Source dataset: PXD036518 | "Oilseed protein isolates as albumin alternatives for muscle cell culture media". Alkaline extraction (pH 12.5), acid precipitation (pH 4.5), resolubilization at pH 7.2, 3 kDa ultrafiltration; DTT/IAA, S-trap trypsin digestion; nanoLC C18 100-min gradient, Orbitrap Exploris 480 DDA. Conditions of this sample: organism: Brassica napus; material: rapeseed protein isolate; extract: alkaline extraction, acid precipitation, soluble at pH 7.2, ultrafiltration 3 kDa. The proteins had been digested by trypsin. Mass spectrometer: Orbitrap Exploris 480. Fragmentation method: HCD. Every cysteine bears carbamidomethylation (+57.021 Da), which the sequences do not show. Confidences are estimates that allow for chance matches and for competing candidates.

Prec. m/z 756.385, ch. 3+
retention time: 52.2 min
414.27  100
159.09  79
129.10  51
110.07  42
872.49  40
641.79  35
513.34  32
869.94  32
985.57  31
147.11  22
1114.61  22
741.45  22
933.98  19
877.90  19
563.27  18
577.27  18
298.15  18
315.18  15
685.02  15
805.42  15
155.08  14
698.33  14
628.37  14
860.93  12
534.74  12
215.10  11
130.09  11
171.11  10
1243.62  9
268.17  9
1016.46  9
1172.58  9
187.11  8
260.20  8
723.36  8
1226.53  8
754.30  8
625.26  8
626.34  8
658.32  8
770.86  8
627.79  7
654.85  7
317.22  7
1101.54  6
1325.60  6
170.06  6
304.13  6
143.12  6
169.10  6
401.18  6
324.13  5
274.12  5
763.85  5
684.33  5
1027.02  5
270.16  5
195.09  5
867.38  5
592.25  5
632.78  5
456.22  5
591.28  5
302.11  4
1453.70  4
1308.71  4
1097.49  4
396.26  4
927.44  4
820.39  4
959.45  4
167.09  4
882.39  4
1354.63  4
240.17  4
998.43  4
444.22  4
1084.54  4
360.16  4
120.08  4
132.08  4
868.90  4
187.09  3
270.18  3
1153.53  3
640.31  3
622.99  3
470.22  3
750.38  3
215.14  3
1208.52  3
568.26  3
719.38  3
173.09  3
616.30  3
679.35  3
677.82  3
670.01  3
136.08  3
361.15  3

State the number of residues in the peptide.
It has 20 residues.

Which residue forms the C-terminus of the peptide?
Lysine, symbol K.

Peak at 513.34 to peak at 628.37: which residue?
A difference of 115.03 is observed; it matches aspartate (D), residue mass 115.03.

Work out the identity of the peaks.
y1+ +K at 147.11 | y2+ +L at 260.20 | y3+ +G at 317.22 | y4+ +P at 414.27 | y5+ +V at 513.34 | y6+ +D at 628.37 | y7+ +L at 741.45 | y8+ +M at 872.49 | y9+ +I at 985.57 | y10+ +E at 1114.61 | y11++ +H at 626.34 | y12++ +G at 654.85 | y13++ +E at 719.38 | y15++ +TA at 805.42 | y16++ +E at 869.94 | y17++ +K at 933.98 | y17+++ at 622.99 | y18++ +W at 1027.02 | y18+++ at 685.02 | y19++ +D at 1084.54 | y19+++ at 723.36 | b2+ +VD at 215.10 | b3+ +W at 401.18 | b5+ +KE at 658.32 | b8+ +TAE at 959.45 | b9+ +G at 1016.46 | b10+ +H at 1153.53 | b10++ at 577.27 | b11++ +E at 641.79 | b12++ +I at 698.33 | b13++ +M at 763.85 | b14++ +L at 820.39 | b15++ +D at 877.90 | b16++ +V at 927.44 | y1-H2O+ at 129.10 | y1-NH3+ at 130.09 | y4-H2O+ at 396.26 | y16-H2O++ at 860.93 | b5-H2O+ at 640.31 | b10-H2O++ at 568.26 | b11-H2O++ at 632.78 | b15-H2O++ at 868.90 | a2+ at 187.11 | parent-H2O+++ at 750.38 | int(PG) at 155.08 | int(GH-CO) at 167.09 | int(TA) at 173.09 | int(GH) at 195.09 | int(PGL) at 268.17 | int(DW-CO) at 274.12 | int(DW) at 302.11 | int(WK) at 315.18 | int(EGH) at 324.13 | int(MLD) at 360.16 | int(WKE) at 444.22 | immonium H at 110.07 | immonium W at 159.09

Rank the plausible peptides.
VDWKETAEGHEIMLDVPGLK
How sure: 99%
Lower-ranked matches: none
Likely co-fragmented peptide: VAVAADEFSVTYIK (2+, m/z 756.90): b2+ at 171.11 | b3+ at 270.18 | y9+ at 1101.54 | y10+ at 1172.58 | y11+ at 1243.62